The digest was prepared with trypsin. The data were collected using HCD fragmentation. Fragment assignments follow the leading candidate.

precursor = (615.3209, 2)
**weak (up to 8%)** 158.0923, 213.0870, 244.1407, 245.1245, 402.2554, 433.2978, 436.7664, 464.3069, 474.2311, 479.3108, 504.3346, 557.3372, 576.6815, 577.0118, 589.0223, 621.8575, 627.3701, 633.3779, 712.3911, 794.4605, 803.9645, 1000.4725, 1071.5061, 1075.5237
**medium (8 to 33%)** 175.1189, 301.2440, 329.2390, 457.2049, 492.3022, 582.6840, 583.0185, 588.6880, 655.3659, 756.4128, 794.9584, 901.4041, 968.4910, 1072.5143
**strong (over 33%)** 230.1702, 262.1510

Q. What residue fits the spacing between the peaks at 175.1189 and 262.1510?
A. The spacing comes out at 87.0321. That corresponds to serine (S), residue mass 87.0320.

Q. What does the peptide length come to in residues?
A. Peptide length = 8 residues.

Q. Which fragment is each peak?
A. 158.0923 is y1-NH3+ | 175.1189 is y1+ | 213.0870 is internal-PD | 230.1702 is intact tag | 244.1407 is y2-H2O+ | 245.1245 is y2-NH3+ | 262.1510 is y2+ | 301.2440 is a1+ | 329.2390 is b1+ | 457.2049 is y4-NH3+ | 464.3069 is a2+ | 474.2311 is y4+ | 492.3022 is b2+ | 627.3701 is a3+ | 655.3659 is b3+ | 756.4128 is b4+ | 901.4041 is y7+ | 968.4910 is b6+

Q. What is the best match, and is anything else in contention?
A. (tmt)-VYYTPDSR
Confidence: 99%

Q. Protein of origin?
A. Receptor-type tyrosine-protein phosphatase F (PTPRF, P10586, Homo sapiens), residues 449 to 456; number of other genes with the same peptide: 1.

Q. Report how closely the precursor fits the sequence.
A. The mass error is -1.5 ppm, as the calculated m/z is 615.3218.

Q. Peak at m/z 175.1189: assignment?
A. Peak m/z 175.1189 -> y1+: the last residue (R), charge 1+.